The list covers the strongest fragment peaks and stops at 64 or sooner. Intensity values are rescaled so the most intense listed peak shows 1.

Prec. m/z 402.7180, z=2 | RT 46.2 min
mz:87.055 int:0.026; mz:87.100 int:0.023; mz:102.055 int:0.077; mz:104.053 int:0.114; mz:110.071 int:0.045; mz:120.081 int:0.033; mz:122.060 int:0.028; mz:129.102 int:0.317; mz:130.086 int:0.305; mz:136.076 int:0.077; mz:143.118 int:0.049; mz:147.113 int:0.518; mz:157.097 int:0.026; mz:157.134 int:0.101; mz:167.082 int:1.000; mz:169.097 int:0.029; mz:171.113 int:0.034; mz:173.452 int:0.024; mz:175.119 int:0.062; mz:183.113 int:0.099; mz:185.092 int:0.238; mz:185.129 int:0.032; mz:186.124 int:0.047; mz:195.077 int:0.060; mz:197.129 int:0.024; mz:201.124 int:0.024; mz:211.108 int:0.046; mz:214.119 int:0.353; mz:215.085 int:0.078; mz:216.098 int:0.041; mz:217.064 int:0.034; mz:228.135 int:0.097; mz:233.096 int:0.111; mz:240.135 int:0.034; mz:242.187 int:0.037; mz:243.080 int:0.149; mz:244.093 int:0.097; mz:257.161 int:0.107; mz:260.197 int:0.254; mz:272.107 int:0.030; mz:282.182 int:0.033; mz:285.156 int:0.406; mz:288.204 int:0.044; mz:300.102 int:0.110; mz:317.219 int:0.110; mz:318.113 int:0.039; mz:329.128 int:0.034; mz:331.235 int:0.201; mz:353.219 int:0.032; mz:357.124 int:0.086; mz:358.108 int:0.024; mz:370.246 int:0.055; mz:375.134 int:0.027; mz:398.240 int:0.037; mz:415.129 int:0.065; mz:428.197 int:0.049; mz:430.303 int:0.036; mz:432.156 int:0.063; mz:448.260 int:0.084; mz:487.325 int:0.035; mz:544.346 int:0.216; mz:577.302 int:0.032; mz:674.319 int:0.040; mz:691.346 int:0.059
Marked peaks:
mz,ion
102.055,a1
104.053,imm(M)
129.102,y1-H2O
130.086,y1-NH3
147.113,y1
214.119,internal-GGV
228.135,internal-GVA
233.096,a2
242.187,y2-H2O
243.080,b2-H2O
260.197,y2
285.156,internal-GGVA
300.102,b3-H2O
318.113,b3
331.235,y3
357.124,b4-H2O
375.134,b4
430.303,y4
487.325,y5
544.346,y6
Ranking: {"EMGGVAIK": "99%"}
Mods: none; Formula: C34H61N9O11S; Calculated mass: 803.4211 Da; Matched intensity: 51%; Source protein: Autotransporter domain-containing protein (HMPREF0397_1414, D5RDX9); Protein positions: 1842-1849; Taxon: Fusobacterium nucleatum; Order not fixed by the main ion series: E1-M2

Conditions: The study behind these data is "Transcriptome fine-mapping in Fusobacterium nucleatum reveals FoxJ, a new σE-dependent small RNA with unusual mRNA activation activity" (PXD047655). This sample is of Fusobacterium nucleatum subsp. nucleatum ATCC 23726 origin. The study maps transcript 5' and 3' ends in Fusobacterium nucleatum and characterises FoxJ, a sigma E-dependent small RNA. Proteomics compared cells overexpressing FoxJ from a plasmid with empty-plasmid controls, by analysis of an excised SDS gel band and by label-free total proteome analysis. Experimental condition: strain: ATCC 23726; material: cells; genome: NZ_CP028109.1. Digestion enzyme: trypsin. Acquisition: HCD on Orbitrap Fusion.